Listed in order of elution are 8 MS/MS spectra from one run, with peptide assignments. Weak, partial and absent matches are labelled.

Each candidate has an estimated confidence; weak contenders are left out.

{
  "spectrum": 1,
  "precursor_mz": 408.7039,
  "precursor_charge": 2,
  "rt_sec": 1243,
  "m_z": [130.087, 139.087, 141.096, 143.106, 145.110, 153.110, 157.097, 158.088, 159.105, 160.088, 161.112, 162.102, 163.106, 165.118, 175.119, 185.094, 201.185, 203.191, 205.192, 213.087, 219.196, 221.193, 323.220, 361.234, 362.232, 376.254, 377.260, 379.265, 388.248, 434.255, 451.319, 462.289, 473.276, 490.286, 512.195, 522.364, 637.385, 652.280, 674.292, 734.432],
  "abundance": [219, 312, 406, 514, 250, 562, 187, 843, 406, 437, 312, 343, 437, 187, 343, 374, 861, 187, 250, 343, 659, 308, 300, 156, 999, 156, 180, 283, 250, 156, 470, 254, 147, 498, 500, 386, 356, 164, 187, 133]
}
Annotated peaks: no assignments
Matches: unknown

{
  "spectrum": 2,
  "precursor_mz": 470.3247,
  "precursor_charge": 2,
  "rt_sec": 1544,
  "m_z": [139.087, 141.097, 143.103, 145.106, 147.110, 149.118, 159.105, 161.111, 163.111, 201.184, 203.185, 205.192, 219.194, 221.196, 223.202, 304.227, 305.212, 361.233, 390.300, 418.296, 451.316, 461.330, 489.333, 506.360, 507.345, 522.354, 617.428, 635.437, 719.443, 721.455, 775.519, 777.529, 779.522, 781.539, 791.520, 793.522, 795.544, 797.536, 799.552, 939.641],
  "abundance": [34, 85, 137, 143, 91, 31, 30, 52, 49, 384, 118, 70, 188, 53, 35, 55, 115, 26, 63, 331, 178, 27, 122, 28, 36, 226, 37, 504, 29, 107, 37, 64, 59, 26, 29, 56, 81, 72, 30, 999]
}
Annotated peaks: no assignments
Matches: unidentified

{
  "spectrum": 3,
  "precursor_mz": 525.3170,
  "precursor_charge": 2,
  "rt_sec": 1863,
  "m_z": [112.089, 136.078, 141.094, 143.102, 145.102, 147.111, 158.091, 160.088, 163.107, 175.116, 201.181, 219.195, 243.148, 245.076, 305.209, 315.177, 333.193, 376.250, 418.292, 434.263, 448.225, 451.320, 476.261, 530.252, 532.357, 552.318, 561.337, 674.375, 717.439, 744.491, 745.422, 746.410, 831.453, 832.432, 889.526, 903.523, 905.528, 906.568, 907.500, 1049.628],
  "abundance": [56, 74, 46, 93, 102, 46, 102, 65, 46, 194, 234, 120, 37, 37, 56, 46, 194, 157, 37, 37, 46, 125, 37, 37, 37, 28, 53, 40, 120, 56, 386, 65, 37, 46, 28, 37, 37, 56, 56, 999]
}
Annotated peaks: no assignments
Matches: not identified

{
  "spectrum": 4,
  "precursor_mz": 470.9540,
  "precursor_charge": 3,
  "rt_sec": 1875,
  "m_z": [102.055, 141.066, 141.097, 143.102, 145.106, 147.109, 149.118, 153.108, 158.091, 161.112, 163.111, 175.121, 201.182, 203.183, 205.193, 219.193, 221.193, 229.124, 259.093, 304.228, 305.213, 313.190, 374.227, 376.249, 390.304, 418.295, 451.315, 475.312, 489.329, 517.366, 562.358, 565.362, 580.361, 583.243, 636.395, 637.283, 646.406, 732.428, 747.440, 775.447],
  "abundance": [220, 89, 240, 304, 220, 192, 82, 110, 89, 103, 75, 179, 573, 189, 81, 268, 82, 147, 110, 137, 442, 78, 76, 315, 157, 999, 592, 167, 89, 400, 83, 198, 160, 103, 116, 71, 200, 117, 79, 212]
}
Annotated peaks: b1 = 418.295; y1 = 451.315; whole tag = 305.213; b2 = 517.366; imm. E = 102.055; b4 = 775.447; b3 = 646.406; y2 = 565.362; a1 = 390.304; y3 = 636.395
Matches: {"[+304.2054]-IVEEANK[+304.2054]": "90%"}
PTMs: an iTRAQ 8-plex tag on the N-terminus and an iTRAQ 8-plex tag on K7; Cleavages seen: 6 of 6

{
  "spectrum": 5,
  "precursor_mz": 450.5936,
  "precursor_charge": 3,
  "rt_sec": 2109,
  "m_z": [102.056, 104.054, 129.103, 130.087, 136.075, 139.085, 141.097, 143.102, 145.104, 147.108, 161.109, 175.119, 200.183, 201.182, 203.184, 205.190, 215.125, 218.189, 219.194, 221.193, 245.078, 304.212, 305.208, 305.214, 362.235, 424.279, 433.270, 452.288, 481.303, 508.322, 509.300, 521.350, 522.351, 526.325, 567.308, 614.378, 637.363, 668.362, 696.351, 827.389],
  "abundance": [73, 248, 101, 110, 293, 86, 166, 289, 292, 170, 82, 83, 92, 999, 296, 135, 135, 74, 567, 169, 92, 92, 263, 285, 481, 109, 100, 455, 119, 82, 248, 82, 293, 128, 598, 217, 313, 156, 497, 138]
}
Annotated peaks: no assignments
Matches: none found

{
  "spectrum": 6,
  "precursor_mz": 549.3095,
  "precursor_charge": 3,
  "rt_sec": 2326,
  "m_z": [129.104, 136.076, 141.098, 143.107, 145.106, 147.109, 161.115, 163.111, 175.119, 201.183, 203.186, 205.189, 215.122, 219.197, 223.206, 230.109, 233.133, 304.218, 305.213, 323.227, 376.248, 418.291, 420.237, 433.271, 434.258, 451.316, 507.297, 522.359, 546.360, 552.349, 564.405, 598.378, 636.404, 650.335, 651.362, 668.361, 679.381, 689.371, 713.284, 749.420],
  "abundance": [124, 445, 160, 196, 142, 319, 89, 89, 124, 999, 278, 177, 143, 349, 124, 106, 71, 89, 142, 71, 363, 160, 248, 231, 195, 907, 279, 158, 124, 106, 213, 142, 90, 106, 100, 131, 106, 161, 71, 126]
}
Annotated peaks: y1 = 451.316; b1 = 376.248; b2 = 507.297; y2 = 522.359; whole tag = 305.213; b4 = 749.420; y3 = 636.404
Matches: {"[+304.2054]-AMIENFNAK[+304.2054]": "85%"}
PTMs: an iTRAQ 8-plex tag on the N-terminus and an iTRAQ 8-plex tag on K9; Cleavages seen: 6 of 8

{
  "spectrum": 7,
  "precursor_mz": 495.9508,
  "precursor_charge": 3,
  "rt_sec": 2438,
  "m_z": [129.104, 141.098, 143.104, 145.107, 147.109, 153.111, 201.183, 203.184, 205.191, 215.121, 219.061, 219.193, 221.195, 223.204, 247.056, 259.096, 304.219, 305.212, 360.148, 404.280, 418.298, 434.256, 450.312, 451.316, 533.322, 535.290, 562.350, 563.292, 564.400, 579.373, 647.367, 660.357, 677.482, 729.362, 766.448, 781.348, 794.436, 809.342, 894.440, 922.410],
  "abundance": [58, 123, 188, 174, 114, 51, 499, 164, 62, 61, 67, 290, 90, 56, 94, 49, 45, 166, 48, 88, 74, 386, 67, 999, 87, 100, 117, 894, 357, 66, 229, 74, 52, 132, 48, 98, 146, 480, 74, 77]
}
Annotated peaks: y1 = 451.316; b2 = 563.292; b4 = 809.342; b1 = 434.256; y2 = 564.400; whole tag = 305.212; a4 = 781.348; internal-PC[+45.9877] = 247.056; b3 = 660.357; internal-PC[+45.9877]-CO = 219.061; y3 = 677.482
Matches: {"[+304.2054]-EEPC[+45.9877]LLK[+304.2054]": "85%"}
PTMs: an iTRAQ 8-plex tag on the N-terminus, methylthio (MMTS) blocking on C4 and an iTRAQ 8-plex tag on K7; Cleavages seen: 6 of 6

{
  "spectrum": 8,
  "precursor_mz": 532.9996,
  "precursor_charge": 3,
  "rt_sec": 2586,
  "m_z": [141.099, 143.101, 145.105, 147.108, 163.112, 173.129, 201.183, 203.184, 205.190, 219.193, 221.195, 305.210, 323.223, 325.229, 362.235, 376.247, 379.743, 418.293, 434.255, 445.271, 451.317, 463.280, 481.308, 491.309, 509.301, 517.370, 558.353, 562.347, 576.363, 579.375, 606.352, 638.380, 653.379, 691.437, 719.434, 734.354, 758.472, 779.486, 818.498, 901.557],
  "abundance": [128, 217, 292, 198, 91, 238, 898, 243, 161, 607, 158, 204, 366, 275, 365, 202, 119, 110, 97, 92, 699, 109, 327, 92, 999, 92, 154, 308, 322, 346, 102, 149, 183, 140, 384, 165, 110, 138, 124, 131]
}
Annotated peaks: b2 = 509.301; y1 = 451.317; b4 = 719.434; b1 = 362.235; y2 = 579.375; a2 = 481.308; y2-NH3 = 562.347; whole tag = 305.210; internal-PLVTVQ = 638.380; a4 = 691.437; y4 = 779.486; b5 = 818.498; b3 = 606.352
Matches: {"[+304.2054]-GFPLVTVQK[+304.2054]": "95%"}
PTMs: an iTRAQ 8-plex tag on the N-terminus and an iTRAQ 8-plex tag on K9; Cleavages seen: 7 of 8

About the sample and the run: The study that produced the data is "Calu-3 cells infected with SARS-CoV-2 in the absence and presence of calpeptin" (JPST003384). The sample material stems from Homo sapiens. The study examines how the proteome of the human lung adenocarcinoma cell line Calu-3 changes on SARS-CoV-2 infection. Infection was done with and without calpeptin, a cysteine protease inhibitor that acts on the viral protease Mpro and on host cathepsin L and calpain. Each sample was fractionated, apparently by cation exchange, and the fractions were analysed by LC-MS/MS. Recorded for this sample: strain: Calu-3; material: cells. Digestion protease: trypsin. MS instrument: TripleTOF 5600.